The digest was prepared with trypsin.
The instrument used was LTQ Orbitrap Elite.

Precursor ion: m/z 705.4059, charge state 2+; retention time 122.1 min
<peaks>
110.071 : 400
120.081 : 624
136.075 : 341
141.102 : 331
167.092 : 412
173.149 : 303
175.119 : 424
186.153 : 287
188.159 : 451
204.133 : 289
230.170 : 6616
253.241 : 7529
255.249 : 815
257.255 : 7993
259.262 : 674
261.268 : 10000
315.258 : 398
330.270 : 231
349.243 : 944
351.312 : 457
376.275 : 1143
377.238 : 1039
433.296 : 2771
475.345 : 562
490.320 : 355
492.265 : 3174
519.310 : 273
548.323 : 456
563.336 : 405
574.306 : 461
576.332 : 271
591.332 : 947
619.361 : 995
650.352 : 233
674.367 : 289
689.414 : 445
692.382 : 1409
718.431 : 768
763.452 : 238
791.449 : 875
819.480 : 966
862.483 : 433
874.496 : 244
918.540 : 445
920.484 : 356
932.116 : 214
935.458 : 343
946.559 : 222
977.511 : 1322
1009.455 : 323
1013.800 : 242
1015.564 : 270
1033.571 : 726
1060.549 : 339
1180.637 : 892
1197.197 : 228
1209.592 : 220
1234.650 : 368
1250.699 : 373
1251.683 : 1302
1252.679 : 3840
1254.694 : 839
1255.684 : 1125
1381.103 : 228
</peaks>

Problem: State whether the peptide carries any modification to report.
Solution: Yes, modified as follows: a TMT 6/10/11-plex tag on the N-terminus and a TMT 6/10/11-plex tag on K9.

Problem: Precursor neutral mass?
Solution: 1408.797 Da. Working: subtract the proton mass 1.00728 from the m/z, then multiply by 2.

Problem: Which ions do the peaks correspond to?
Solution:
376.275,y1
433.296,y2
548.323,y3
619.361,y4
718.431,y5
819.480,y6
918.540,y7
1033.571,y8
377.238,b1
492.265,b2
591.332,b3
692.382,b4
791.449,b5
862.483,b6
977.511,b7
1015.564,y8-H2O
674.367,b4-H2O
349.243,a1
563.336,a3
763.452,a5
120.081,F immonium
230.170,whole tag

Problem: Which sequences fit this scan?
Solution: [+229.1629]-FDVTVADGK[+229.1629]
Probability: 99%
Not ruled out: -

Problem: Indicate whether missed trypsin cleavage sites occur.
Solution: None present.

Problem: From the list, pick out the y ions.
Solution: y1, y2, y3, y4, y5, y6, y7 and y8.

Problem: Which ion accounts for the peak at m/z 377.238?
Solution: The signal at m/z 377.238 is annotated b1: the first residue (F), charge 1+.

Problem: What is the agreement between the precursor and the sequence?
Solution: Referenced to the computed m/z of 705.4057, the error is +0.3 ppm.